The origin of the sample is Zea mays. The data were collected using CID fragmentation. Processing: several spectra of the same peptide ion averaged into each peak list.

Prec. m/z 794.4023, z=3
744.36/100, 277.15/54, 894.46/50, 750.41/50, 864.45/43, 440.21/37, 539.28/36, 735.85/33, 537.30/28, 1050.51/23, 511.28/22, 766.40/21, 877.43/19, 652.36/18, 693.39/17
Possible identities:
* IYYVLNQPPENWNGGVGFVSK: very high, 99%
Elemental formula: C112H161N27O31 | Theoretical neutral mass: 2380.1852 Da | Matched intensity: 100% | Cleavages seen: 11 of 20
Matched peaks: 277.15 is b2 | 440.21 is b3 | 511.28 is a4 | 537.30 is y5 | 539.28 is b4 | 652.36 is b5 | 693.39 is y7 | 735.85 is y14-NH3^2 | 744.36 is y14^2 | 750.41 is y8 | 766.40 is b6 | 864.45 is y9 | 877.43 is b7-NH3 | 894.46 is b7 | 1050.51 is y10